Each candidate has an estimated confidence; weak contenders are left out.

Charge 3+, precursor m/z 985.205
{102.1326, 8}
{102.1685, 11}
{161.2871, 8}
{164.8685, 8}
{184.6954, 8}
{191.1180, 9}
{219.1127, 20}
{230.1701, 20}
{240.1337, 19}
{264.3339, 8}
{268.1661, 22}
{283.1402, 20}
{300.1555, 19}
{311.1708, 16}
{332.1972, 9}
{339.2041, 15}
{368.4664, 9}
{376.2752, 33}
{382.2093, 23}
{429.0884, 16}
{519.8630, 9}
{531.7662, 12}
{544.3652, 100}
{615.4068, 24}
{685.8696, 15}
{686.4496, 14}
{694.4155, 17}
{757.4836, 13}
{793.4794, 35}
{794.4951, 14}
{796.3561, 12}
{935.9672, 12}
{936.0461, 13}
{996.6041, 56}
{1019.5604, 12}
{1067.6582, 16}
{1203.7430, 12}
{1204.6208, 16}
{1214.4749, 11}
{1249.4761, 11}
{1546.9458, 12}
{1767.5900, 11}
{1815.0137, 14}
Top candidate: AFLADPSAFAAAAPVAAATTAAPAAAAAPAK(+229.16) (probable)
Modified residues: a TMT 6/10/11-plex tag on K31; Molecular formula: C132[13C]4H214N33[15N]O39; Calculated mass: 2952.5912 Da; Backbone bonds with an ion: 10 of 30; Order taken from the database: A1-F2, A4-A13, P14-A21, P23-A25, P29-A30
Peaks accounted for: [(376.28, "y1"), (544.37, "y3"), (615.41, "y4"), (686.45, "y5"), (757.48, "y6"), (996.60, "y9"), (1067.66, "y10"), (219.11, "b2"), (332.20, "b3"), (1204.62, "b13"), (191.12, "a2"), (240.13, "int. AAP"), (268.17, "int. APV"), (300.16, "int. LAD"), (311.17, "int. AAAP"), (339.20, "int. AAPV"), (382.21, "int. PAAAA"), (230.17, "cleaved tag")]

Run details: The sample under study is from Rattus norvegicus. Recorded for this sample: strain: INS-1E; material: cell lysate; medium: Krebs-Ringer bicarbonate HEPES buffer; multiplexed conditions: high glucose 16.7 mM and low glucose 2.5 mM at 5, 30 and 60 min. Proteolytic enzyme: trypsin. Data were collected on LTQ Orbitrap Elite.